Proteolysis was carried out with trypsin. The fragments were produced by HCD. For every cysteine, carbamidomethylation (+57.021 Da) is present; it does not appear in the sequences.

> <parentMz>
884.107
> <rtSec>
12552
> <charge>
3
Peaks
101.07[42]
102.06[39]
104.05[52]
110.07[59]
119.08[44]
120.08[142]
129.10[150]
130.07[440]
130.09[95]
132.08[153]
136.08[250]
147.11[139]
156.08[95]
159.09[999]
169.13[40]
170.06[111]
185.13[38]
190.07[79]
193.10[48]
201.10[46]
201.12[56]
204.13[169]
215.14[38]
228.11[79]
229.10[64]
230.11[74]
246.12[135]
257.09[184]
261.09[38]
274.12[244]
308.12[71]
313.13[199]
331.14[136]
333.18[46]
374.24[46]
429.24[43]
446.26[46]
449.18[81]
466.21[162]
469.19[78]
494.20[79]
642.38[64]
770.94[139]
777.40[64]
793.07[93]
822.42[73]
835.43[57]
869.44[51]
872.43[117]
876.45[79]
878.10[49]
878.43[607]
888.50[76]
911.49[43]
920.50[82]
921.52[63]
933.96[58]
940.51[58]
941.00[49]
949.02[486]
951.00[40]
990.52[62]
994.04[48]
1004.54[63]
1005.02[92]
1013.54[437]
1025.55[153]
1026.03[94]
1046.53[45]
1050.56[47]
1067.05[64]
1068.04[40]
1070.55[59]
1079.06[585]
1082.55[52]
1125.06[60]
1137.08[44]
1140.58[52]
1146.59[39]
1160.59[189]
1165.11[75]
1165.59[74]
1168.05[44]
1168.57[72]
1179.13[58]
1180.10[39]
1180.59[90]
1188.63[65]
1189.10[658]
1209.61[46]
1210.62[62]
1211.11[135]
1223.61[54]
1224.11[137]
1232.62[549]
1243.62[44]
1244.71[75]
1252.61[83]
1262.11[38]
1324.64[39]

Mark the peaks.
147.11 is y1 +K | 204.13 is y2 +G | 374.24 is y4 +GL | 642.38 is y12++ | 770.94 is y15++ +AGE | 920.50 is y18++ +AVE | 949.02 is y19++ +G | 1013.54 is y20++ +E | 1079.06 is y21++ +M | 1160.59 is y22++ +Y | 1189.10 is y23++ +G | 793.07 is y23+++ | 1232.62 is y24++ +S | 274.12 is b2 +WS | 331.14 is b3 +G | 494.20 is b4 +Y | 1224.11 is b23++ | 1252.61 is b24++ +G | 129.10 is y1-H2O | 130.09 is y1-NH3 | 911.49 is y18-H2O++ | 940.51 is y19-NH3++ | 1004.54 is y20-H2O++ | 1005.02 is y20-NH3++ | 1070.55 is y21-NH3++ | 1180.10 is y23-H2O++ | 1180.59 is y23-NH3++ | 1223.61 is y24-H2O++ | 313.13 is b3-H2O | 246.12 is a2 | 466.21 is a4 | 878.10 is precursor-H2O+++ | 878.43 is precursor-NH3+++ | 261.09 is internal ME | 308.12 is internal SGY | 102.06 is imm. E | 104.05 is imm. M | 136.08 is imm. Y | 159.09 is imm. W

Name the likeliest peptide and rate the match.
WSGYMEGAVEAGERAAREVLNGLGK
Confidence in the match: 99%